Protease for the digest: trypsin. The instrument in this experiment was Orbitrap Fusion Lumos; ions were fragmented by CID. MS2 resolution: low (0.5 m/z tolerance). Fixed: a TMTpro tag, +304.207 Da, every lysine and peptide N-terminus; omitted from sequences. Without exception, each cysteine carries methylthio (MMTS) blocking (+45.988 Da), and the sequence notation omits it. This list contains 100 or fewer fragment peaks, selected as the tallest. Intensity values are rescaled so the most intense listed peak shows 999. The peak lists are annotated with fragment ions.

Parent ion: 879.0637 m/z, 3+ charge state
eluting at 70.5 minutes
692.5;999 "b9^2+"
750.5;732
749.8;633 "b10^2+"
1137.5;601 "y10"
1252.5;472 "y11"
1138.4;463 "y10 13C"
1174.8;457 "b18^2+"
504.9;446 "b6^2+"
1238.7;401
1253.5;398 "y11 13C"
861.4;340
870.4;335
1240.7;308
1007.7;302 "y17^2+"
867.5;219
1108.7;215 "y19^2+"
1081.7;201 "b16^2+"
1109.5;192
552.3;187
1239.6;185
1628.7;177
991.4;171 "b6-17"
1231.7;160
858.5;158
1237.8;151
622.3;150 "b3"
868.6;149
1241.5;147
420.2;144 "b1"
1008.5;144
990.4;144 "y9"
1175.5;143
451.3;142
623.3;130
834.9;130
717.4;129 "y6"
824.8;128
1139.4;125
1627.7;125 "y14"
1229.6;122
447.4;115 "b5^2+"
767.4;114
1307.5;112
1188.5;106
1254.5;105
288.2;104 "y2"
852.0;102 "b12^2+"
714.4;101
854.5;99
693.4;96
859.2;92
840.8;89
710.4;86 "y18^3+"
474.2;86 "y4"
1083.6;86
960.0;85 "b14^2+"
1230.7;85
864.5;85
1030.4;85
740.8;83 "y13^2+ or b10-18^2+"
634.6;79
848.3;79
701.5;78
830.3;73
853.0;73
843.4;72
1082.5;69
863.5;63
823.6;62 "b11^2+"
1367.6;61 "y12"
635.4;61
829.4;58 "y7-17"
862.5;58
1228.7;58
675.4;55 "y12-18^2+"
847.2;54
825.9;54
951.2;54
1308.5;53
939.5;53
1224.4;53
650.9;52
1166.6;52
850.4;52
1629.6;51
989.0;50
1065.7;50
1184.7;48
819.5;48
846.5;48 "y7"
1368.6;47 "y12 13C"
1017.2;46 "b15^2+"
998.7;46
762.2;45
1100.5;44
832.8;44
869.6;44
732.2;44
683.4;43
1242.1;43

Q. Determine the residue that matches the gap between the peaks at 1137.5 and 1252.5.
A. For a gap of 115.0, the match is aspartate (D), with residue mass 115.0.

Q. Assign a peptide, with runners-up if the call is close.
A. DSDRDDFLDDFGSENEGELR (prob. 0.99)

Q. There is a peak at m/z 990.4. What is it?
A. m/z 990.4, ion y9, the last 9 residues (GSENEGELR), charge 1+.

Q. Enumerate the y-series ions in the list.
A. y2, y4, y6, y7, y9, y10, y11, y12, y14, y17, y18 and y19.

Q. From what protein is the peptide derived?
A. PDZ domain-containing protein 4 (PDZD4, Q76G19), residues 224 to 243.